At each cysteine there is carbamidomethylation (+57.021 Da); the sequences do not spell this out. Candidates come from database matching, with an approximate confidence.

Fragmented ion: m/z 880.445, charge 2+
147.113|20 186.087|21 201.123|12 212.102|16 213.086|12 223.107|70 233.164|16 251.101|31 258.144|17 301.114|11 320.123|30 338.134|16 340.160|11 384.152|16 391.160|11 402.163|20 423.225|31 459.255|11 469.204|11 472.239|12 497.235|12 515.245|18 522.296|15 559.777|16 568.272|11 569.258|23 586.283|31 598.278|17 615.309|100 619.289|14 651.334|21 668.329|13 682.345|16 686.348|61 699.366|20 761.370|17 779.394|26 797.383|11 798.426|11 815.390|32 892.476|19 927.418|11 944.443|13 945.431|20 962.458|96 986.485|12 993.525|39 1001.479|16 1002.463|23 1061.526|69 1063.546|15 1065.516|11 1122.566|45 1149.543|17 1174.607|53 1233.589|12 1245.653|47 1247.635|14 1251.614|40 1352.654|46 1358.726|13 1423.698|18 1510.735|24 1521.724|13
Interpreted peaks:
147.113  y1
615.309  y5
686.348  y6
815.390  y7
962.458  y8
1061.526  y9
1174.607  y10
1245.653  y11
1358.726  y12
186.087  b2
301.114  b3
402.163  b4
515.245  b5
586.283  b6
699.366  b7
258.144  y2-H2O
598.278  y5-NH3
797.383  y7-H2O
944.443  y8-H2O
945.431  y8-NH3
779.394  y14-NH3²⁺
384.152  b4-H2O
497.235  b5-H2O
568.272  b6-H2O
569.258  b6-NH3
682.345  b7-NH3
212.102  int. PN
340.160  int. PNQ
469.204  int. PNQE
First choice: NADTLALVFEAPNQEK
Conf.: firm
PTMs: none
Monoisotopic mass: 1758.8788 Da
Matched intensity: 53%
Bond coverage: 11 of 15
Residues whose order the peaks leave open: N1-A2, P12-E15

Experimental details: Species of origin: Homo sapiens. Experimental condition: strain: NB4; material: cells; medium: RPMI-1640; method: label-free nanoLC-MS/MS, Q Exactive, Top10 HCD. Dissociation method: HCD.